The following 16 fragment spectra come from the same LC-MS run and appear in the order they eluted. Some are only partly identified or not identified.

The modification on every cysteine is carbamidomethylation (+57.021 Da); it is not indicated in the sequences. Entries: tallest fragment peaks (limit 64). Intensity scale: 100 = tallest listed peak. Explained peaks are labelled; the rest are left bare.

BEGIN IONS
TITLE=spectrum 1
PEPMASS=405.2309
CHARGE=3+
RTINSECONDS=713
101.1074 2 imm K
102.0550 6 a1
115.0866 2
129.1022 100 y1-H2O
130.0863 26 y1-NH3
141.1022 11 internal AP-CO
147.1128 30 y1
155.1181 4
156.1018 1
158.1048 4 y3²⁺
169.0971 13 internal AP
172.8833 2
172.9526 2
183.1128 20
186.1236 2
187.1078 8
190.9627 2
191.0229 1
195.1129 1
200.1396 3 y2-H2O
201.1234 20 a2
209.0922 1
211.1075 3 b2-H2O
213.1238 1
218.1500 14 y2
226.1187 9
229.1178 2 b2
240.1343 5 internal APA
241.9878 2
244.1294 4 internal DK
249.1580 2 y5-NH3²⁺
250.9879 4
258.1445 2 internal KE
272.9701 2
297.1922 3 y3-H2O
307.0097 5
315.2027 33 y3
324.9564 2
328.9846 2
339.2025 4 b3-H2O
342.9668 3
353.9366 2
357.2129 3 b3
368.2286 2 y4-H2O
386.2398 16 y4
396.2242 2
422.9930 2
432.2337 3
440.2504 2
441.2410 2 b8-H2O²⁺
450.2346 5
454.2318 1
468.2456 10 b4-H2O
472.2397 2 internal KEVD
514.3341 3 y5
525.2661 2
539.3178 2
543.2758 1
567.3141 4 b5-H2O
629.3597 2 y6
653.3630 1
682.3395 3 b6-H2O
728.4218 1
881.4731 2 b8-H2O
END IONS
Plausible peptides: {"EVKEVDKAPAK": "99%"}

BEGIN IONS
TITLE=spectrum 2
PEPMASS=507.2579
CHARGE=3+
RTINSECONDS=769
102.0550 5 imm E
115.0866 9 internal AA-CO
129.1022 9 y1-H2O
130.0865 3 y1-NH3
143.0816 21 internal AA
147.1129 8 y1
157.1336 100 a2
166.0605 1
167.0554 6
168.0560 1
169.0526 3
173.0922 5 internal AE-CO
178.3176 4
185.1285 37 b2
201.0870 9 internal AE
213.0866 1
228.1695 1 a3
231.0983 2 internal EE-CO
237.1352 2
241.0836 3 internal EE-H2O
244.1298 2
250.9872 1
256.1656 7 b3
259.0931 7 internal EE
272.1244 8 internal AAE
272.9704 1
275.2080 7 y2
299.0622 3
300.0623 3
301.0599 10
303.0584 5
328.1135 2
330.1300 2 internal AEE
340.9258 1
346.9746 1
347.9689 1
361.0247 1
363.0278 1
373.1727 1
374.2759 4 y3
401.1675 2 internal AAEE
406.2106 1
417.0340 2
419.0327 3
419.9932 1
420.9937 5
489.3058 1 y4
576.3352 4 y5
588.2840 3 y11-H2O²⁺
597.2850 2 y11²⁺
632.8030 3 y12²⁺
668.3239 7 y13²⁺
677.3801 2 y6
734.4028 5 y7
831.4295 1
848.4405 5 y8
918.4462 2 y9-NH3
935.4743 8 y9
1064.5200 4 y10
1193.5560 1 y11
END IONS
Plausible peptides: {"AIAAEESNGTSDVKK": "99%"}

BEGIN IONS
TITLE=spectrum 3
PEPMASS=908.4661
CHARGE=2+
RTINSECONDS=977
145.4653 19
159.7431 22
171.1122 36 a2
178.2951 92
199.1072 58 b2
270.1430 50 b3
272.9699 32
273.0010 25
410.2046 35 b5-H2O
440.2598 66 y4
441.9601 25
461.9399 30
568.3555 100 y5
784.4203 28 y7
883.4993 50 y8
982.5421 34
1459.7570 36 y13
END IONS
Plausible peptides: {"TPASADYQVVTDKPAPR": "90%"}

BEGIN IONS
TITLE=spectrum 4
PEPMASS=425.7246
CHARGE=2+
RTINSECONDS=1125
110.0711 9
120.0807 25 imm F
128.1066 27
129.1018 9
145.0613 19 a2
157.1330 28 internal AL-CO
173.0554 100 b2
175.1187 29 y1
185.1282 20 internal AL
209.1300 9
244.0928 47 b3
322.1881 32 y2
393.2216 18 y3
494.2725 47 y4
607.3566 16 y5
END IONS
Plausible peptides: {"DGALTAFR": "99%"}

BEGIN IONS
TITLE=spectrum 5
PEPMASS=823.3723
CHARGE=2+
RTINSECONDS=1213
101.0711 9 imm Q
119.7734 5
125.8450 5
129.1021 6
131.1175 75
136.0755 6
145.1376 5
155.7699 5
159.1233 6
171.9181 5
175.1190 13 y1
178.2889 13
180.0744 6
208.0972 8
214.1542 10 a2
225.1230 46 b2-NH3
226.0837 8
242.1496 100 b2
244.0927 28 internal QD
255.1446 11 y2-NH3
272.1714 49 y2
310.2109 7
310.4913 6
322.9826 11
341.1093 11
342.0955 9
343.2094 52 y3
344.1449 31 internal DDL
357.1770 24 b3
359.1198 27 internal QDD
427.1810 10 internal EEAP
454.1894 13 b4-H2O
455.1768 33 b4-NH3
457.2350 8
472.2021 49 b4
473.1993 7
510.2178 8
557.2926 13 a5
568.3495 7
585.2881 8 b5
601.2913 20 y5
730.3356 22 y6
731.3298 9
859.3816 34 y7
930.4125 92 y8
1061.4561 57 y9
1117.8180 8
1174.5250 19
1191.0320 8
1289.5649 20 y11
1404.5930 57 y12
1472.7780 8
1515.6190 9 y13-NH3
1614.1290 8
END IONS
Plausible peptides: {"LQDDLMAEEEEAPR": "99%"}

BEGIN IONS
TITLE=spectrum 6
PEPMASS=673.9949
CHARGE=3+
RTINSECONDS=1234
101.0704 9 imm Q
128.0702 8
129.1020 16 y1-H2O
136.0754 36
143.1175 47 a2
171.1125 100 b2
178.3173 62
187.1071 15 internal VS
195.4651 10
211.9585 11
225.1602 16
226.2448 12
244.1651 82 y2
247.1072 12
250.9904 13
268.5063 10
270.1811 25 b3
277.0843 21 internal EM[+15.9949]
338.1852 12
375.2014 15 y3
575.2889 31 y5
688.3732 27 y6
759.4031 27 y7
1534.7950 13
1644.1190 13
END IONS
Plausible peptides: {"VAVSTEM[+15.9949]PSQNTALAEMPK": "90%"}

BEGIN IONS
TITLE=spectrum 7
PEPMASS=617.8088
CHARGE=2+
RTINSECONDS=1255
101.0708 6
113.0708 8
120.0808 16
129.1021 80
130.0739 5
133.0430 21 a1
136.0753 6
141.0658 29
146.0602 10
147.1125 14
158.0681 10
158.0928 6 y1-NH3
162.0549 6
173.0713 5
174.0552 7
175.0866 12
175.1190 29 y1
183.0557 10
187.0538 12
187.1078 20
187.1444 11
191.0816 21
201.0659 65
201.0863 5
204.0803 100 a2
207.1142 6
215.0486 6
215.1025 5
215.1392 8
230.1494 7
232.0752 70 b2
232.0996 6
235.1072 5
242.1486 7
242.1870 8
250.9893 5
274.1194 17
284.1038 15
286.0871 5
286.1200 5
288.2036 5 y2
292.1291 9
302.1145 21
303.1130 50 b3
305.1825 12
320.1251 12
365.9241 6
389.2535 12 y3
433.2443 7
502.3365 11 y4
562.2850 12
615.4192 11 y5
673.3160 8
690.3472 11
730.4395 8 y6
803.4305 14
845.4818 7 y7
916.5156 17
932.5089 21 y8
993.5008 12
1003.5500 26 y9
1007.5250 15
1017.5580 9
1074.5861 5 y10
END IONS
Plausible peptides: {"CAASDDIITLR": "99%"}

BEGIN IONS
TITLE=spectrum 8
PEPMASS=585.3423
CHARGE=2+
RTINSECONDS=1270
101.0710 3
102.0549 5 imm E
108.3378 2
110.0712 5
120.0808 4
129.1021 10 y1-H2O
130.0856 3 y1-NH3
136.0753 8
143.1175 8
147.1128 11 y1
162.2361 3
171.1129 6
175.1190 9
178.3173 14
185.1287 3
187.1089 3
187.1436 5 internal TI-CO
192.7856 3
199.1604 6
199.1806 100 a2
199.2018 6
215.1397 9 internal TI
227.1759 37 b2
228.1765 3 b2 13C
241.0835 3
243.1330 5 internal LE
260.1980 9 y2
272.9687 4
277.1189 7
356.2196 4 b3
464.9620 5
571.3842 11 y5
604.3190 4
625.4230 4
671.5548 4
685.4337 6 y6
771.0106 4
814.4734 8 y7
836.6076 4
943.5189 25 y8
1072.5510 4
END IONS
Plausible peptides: {"LLEENPTILK": "90%"}

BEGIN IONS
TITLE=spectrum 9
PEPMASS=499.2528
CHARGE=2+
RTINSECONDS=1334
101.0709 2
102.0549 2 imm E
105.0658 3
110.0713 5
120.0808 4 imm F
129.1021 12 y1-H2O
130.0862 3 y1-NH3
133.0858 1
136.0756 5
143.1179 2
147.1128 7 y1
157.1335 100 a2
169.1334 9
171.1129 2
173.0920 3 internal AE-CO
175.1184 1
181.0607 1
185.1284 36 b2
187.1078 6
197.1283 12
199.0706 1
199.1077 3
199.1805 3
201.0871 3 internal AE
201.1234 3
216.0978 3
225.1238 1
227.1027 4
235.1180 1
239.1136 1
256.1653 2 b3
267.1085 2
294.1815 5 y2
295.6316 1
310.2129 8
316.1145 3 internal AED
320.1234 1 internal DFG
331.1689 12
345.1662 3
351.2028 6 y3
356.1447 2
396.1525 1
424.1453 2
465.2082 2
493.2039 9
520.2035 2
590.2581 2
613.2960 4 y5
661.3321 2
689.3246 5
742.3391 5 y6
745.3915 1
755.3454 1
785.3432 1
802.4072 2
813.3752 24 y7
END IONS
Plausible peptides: {"ALAEDFGFK": "90%"}

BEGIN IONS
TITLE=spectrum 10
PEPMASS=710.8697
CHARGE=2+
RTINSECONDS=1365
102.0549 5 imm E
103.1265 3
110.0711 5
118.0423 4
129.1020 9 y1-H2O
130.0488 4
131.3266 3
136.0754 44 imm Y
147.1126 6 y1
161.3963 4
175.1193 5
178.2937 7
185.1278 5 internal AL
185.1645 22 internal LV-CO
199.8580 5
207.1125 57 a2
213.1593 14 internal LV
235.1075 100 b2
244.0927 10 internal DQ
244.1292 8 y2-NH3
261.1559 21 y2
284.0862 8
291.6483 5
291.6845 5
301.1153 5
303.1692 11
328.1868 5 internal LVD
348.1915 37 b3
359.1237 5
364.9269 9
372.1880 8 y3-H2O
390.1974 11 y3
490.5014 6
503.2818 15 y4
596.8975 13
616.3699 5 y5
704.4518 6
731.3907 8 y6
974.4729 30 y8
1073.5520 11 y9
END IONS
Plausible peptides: {"YALVDQDILENK": "99%"}

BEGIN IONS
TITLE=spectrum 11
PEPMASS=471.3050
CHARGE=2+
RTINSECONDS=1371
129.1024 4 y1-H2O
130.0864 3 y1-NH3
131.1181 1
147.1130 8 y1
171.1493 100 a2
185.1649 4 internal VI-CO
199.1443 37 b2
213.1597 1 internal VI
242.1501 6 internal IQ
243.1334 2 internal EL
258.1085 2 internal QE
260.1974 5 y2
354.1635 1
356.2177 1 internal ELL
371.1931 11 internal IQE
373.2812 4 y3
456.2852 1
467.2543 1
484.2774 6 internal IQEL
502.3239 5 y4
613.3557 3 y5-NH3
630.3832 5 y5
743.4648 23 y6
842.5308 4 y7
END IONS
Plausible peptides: {"VVIQELLK": "99%"}

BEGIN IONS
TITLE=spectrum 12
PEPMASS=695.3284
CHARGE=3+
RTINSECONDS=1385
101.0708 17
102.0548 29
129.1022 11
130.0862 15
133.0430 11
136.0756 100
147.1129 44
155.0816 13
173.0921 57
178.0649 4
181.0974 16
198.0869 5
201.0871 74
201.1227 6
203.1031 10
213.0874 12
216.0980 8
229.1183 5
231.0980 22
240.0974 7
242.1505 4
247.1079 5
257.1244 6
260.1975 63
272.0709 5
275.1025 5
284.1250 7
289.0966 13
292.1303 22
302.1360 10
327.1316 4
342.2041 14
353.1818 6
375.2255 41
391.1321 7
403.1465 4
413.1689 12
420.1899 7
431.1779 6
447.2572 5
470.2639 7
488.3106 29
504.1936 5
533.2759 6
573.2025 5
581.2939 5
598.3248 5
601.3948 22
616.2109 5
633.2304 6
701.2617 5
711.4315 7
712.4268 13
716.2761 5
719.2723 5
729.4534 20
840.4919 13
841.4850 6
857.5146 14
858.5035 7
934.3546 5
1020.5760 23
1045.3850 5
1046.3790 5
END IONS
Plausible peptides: none found

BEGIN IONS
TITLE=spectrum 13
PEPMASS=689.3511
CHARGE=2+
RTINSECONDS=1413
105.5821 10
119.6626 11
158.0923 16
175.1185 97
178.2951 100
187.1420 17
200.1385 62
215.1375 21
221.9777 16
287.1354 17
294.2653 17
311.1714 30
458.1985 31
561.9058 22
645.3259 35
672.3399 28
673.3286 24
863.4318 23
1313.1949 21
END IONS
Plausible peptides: unidentified

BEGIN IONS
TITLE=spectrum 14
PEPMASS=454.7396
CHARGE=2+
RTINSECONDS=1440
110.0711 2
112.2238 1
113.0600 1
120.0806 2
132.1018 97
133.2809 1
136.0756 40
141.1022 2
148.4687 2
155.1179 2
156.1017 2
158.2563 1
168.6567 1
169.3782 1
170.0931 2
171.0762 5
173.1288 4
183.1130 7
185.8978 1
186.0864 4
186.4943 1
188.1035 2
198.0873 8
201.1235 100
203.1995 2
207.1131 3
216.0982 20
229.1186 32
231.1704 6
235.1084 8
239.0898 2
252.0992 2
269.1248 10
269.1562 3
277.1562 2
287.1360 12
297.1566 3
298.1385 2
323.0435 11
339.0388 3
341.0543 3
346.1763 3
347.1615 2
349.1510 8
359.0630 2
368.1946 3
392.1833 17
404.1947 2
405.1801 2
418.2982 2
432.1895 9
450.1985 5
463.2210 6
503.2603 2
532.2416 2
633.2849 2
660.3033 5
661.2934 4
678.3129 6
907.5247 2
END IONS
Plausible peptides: no reliable match

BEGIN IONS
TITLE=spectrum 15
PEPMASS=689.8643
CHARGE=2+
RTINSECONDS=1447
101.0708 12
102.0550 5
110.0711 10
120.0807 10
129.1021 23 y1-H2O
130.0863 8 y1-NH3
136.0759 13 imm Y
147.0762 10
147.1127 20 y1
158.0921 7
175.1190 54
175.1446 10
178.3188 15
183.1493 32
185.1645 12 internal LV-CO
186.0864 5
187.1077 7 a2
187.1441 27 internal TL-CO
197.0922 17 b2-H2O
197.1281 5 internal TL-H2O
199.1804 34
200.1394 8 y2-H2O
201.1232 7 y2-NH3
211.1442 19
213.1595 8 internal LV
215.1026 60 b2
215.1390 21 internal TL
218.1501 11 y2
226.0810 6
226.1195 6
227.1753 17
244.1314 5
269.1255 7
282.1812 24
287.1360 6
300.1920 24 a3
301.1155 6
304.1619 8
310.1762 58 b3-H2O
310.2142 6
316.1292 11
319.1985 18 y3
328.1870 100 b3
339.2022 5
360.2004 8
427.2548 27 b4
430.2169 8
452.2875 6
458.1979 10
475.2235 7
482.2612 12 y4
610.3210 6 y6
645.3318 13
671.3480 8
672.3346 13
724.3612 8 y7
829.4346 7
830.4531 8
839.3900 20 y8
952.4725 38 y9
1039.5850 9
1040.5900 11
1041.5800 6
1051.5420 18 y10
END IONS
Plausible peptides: {"[+42.0106]-ATLVLDNGAYTAK": "99%"}

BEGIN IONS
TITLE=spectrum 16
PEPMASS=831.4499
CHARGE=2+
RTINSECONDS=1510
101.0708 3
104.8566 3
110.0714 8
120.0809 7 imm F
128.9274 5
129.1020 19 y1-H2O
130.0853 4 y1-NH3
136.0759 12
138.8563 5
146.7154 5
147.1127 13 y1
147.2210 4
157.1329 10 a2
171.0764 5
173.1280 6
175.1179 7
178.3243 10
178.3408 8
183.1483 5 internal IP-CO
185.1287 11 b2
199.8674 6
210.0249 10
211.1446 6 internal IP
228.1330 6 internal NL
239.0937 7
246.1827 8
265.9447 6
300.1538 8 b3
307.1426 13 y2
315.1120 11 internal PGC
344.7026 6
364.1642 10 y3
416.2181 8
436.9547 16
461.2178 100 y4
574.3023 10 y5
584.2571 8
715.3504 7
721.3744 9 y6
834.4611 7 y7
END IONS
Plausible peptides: {"IADTSNLLLFIPGCK": "99%"}

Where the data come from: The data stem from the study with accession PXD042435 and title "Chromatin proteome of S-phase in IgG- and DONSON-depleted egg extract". Species of origin: Xenopus laevis. Chromatin isolated, run 1 cm on 5-20% gradient gel, cut into 10 bands, in-gel trypsin digestion, nano LC-MS/MS 30 min gradient on Orbitrap Fusion Lumos, data-dependent acquisition. Recorded for this sample: material: egg extract replicating chromatin; fraction: band 09. Enzyme: trypsin. Source instrument: Orbitrap Fusion Lumos.